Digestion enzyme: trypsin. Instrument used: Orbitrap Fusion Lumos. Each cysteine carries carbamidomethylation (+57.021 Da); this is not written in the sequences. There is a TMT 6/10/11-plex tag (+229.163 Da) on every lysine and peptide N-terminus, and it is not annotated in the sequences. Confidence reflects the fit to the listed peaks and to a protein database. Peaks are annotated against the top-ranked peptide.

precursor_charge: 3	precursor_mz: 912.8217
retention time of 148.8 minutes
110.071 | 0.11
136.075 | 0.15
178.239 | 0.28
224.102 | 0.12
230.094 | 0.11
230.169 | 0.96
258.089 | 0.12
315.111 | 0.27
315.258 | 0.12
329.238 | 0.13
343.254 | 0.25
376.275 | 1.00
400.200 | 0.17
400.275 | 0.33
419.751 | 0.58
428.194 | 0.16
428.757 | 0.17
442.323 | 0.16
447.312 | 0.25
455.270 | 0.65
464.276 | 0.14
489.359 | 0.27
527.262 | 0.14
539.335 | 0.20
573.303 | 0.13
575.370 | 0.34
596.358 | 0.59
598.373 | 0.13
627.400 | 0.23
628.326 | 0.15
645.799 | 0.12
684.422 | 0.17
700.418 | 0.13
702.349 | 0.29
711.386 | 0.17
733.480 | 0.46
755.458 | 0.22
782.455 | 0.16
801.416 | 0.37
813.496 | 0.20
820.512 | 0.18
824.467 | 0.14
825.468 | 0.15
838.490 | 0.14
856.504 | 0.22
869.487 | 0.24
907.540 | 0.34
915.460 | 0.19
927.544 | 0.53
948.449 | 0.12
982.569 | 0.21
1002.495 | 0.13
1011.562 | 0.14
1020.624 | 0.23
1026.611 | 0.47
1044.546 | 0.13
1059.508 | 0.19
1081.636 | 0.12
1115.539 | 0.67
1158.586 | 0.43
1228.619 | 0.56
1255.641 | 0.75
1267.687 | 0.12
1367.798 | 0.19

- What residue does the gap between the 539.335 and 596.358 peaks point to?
  They sit 57.023 apart, and that matches glycine (G) (residue mass 57.021).

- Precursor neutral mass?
  In daltons, 2735.443, from (m/z − 1.00728) × 3.

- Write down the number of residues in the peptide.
  Residues: 22.

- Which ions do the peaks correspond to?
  {"immonium Y": 136.075, "whole tag": 230.169, "int PCG": 315.111, "y1+": 376.275, "b2+": 400.275, "int LPCG": 428.194, "int PCGLV": 527.262, "y2+": 539.335, "y3+": 596.358, "b4+": 598.373, "y5+": 782.455, "y6+": 869.487, "y7+": 982.569, "y8+": 1081.636, "b9+": 1115.539, "b10+": 1228.619}

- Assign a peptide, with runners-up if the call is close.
  AVPTGDTEDLPCGLVLSSVGYK (prob. 0.99)

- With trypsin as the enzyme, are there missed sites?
  The peptide contains none.

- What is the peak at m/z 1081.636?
  m/z 1081.636 is due to y8+, that is, the last 8 residues (VLSSVGYK), charge 1+.